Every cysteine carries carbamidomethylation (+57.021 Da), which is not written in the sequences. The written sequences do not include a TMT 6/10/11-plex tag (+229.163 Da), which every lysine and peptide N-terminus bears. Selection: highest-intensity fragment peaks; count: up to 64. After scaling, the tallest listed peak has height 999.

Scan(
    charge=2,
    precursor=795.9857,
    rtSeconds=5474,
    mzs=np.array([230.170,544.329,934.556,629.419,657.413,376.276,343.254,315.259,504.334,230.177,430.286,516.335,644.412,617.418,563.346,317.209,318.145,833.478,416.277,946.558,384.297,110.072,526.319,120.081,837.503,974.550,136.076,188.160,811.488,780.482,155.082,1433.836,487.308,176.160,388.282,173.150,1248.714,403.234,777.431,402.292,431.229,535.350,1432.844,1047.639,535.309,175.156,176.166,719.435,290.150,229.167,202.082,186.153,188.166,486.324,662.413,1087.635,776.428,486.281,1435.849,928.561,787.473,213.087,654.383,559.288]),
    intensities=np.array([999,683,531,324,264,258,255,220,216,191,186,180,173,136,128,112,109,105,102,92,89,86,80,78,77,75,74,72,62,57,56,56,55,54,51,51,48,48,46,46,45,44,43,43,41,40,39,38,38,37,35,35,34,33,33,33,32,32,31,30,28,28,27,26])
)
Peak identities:
- y1+ +K, 376.28
- y2+ +Q, 504.33
- y3+ +L, 617.42
- y4+ +Y, 780.48
- y5+ +G, 837.50
- y6+ +P, 934.56
- y7+ +L, 1047.64
- y9+ +SN, 1248.71
- b1+ +L, 343.25
- b2+ +S, 430.29
- b3+ +N, 544.33
- b4+ +L, 657.41
- b6+ +PG, 811.49
- b7+ +Y, 974.55
- b8+ +L, 1087.64
- y2-H2O+, 486.32
- y2-NH3+, 487.31
- b3-H2O+, 526.32
- a1+, 315.26
- a2+, 402.29
- a3+, 516.34
- a4+, 629.42
- a7+, 946.56
- p-NH3++, 787.47
- int(PG), 155.08
- int(SN), 202.08
- int(PGY), 318.15
- int(LPGY), 431.23
- int(PGYLQ), 559.29
- immonium Y, 136.08
- intact tag, 230.17
Peptide call: LSNLPGYLQK (99%)
PTMs: only the fixed ones
Error: +1.4 ppm
Intensity explained: 72%
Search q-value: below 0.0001
From protein: Metastasis-associated in colon cancer protein 1 (MACC1, Q6ZN28)
Protein positions: 514-523
Organism: Homo sapiens
Measured neutral mass: 1589.957 Da

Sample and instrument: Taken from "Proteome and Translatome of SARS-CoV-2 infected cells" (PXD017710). Sample: Homo sapiens. The sample: run type: fraction series; material: cells; fraction: 7. The proteins were cleaved with trypsin. Instrument: Q Exactive HF, HCD.